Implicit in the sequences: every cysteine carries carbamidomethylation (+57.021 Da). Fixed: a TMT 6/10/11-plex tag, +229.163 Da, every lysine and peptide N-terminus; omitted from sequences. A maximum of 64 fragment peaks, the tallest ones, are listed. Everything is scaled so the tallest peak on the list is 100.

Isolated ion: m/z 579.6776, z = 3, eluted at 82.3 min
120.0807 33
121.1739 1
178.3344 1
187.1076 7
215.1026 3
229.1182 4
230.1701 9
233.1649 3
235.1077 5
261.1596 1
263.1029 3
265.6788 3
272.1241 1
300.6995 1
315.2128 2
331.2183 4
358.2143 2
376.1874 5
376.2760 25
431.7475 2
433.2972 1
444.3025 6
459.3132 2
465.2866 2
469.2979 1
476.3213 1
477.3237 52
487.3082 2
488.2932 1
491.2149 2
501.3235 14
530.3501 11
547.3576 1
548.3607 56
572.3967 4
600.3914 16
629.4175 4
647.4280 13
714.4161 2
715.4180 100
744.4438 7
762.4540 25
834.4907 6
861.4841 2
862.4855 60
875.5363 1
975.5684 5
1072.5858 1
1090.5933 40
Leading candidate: TLGVDFIDVATK [0.99]
Elemental formula: C74[13C]8H135N15[15N]2O23; Calculated monoisotopic mass: 1736.0126 Da; Precursor error: -0.9 ppm; Bond coverage: 11 of 11; Taxon: Homo sapiens; Residues the ladder does not order: none
Explained peaks: 120.0807 [immonium F]; 187.1076 [internal VD-28]; 215.1026 [internal VD]; 229.1182 [internal ID]; 230.1701 [intact tag]; 233.1649 [internal FI-28]; 235.1077 [internal DF-28]; 261.1596 [internal FI]; 263.1029 [internal DF]; 265.6788 [y3-18(2+)]; 272.1241 [internal GVD]; 315.2128 [y4-18(2+)]; 331.2183 [b1]; 376.1874 [internal DFI]; 376.2760 [y1]; 444.3025 [b2]; 459.3132 [y2-18]; 477.3237 [y2]; 491.2149 [internal DFID]; 501.3235 [b3]; 530.3501 [y3-18]; 548.3607 [y3]; 572.3967 [a4]; 600.3914 [b4]; 629.4175 [y4-18]; 647.4280 [y4]; 715.4180 [b5]; 744.4438 [y5-18]; 762.4540 [y5]; 834.4907 [a6]; 862.4855 [b6]; 875.5363 [y6]; 975.5684 [b7]; 1072.5858 [b8-18]; 1090.5933 [b8]

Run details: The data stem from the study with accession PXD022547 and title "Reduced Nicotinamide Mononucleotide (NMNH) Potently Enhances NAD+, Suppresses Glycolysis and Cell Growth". Source organism: Homo sapiens. Experimental condition: material: cultured cells. Digestion enzyme: trypsin. The spectra come from Orbitrap Fusion Lumos, and fragmentation was by HCD.